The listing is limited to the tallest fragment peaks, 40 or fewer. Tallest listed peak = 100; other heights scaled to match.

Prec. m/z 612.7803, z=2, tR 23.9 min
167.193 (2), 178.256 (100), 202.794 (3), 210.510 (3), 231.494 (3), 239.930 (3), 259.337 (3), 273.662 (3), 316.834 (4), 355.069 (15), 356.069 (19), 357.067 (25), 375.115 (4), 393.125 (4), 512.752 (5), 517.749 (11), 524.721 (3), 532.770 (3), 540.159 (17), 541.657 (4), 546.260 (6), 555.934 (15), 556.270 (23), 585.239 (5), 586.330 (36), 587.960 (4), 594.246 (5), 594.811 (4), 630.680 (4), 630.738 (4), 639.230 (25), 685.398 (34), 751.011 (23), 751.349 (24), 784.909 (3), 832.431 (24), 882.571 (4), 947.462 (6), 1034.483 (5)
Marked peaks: 393.125 -> y4; 540.159 -> y5; 639.230 -> y6; 586.330 -> b6; 685.398 -> b7; 832.431 -> b8; 947.462 -> b9; 1034.483 -> b10; 517.749 -> b10 2+; 546.260 -> b11 2+; 375.115 -> y4-H2O
Likeliest peptide: GRTTGIVM[Oxidation]DSGD [99%]
Formula: C47H81N15O21S | Precursor error: +0.7 ppm | Share of listed intensity explained: 35% | Backbone bonds with an ion: 6 of 11 | Measured neutral mass: 1223.546 Da | Order taken from the database: G1-I6

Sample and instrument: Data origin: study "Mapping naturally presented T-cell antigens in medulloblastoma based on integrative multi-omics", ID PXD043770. Taxon: Homo sapiens. Proteolytic digestion was not part of the sample preparation. Instrument: Orbitrap Fusion Lumos; fragmentation: CID.